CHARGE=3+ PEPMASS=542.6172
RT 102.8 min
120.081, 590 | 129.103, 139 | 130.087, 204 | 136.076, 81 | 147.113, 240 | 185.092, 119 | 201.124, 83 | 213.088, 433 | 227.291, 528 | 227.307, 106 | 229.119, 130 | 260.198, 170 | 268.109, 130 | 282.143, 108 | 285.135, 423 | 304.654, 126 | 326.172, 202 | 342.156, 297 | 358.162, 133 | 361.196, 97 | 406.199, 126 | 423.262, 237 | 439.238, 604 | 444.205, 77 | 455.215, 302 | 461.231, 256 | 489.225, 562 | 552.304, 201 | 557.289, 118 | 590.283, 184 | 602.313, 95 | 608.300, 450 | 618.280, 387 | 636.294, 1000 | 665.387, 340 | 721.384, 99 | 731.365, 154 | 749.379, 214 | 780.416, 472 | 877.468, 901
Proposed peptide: FHGFFIPDIEYLK - firm, 99%
Modifications: none
Precursor mass error: +0.5 ppm
Explained intensity: 86%
Backbone bonds with an ion: 11 of 12
Observed mass: 1624.830 Da
Stretches of unproven order: F1-H2
Fragment ions:
120.081, 590 (immonium F) | 129.103, 139 (y(1)-H2O) | 130.087, 204 (y(1)-NH3) | 136.076, 81 (immonium Y) | 147.113, 240 (y(1)) | 185.092, 119 (internal-PD-CO) | 201.124, 83 (internal-DI-CO) | 213.088, 433 (internal-PD) | 227.291, 528 (none) | 227.307, 106 (none) | 229.119, 130 (internal-DI) | 260.198, 170 (y(2)) | 268.109, 130 (none) | 282.143, 108 (none) | 285.135, 423 (b(2)) | 304.654, 126 (none) | 326.172, 202 (internal-IPD) | 342.156, 297 (b(3)) | 358.162, 133 (internal-DIE) | 361.196, 97 (none) | 406.199, 126 (internal-IEY) | 423.262, 237 (y(3)) | 439.238, 604 (y(7)^2) | 444.205, 77 (none) | 455.215, 302 (internal-PDIE) | 461.231, 256 (a(4)) | 489.225, 562 (b(4)) | 552.304, 201 (y(4)) | 557.289, 118 (none) | 590.283, 184 (none) | 602.313, 95 (none) | 608.300, 450 (a(5)) | 618.280, 387 (b(5)-H2O) | 636.294, 1000 (b(5)) | 665.387, 340 (y(5)) | 721.384, 99 (a(6)) | 731.365, 154 (b(6)-H2O) | 749.379, 214 (b(6)) | 780.416, 472 (y(6)) | 877.468, 901 (y(7))

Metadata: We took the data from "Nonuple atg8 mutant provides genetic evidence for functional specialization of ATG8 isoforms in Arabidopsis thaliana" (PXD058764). The sample was prepared from Arabidopsis thaliana. Recorded for this sample: strain: Col-0; material: seedlings, 7-day-old; extract: streptavidin pull-down of biotinylated proteins, on-bead trypsin digest. The peptides come from proteins digested with trypsin. Tandem mass spectra were obtained on Orbitrap Exploris 480 by means of HCD fragmentation.